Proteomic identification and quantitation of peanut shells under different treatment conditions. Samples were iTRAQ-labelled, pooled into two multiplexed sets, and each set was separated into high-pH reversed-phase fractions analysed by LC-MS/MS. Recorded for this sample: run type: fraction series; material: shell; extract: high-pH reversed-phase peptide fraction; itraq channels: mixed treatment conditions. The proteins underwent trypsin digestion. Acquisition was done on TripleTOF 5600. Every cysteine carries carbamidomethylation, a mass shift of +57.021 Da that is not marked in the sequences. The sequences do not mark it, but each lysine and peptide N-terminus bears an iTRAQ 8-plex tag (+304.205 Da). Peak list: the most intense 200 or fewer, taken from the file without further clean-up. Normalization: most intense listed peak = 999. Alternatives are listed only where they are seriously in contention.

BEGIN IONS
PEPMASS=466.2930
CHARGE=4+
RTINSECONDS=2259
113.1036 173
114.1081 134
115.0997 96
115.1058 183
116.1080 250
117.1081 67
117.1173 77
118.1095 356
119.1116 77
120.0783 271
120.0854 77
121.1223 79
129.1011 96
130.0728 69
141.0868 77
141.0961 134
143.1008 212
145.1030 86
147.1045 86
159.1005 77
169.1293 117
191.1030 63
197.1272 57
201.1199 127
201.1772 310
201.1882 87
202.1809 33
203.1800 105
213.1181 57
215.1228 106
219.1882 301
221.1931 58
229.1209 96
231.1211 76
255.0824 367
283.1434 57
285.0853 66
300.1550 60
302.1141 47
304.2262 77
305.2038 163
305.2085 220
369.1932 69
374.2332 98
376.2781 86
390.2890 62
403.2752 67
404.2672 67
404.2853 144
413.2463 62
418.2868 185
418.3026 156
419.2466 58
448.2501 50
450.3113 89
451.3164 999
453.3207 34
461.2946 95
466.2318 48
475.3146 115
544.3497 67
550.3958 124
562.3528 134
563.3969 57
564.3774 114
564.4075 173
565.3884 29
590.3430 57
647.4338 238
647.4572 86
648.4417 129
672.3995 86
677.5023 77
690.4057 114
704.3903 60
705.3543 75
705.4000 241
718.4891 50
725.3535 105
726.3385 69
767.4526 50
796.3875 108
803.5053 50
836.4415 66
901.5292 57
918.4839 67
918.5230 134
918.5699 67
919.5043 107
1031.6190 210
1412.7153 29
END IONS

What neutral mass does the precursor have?
The expression (m/z − 1.00728) × 4 evaluates to 1861.143 Da.

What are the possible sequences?
LGSQLDILAPVK [near certain]

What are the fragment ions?
451.3164  y1
118.1095  reporter ion
116.1080  reporter ion
647.4338  y3
1031.6190  b7
115.1058  reporter ion
113.1036  reporter ion
418.3026  b1
114.1081  reporter ion
562.3528  b3
918.5230  b6
648.4417  y3 iso1
550.3958  y2
475.3146  b2
690.4057  b4
672.3995  b4-H2O
121.1223  reporter ion
117.1173  reporter ion
119.1116  reporter ion
117.1081  reporter ion
544.3497  b3-H2O
803.5053  b5
718.4891  y4

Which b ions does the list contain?
b1, b2, b3, b4, b5, b6 and b7.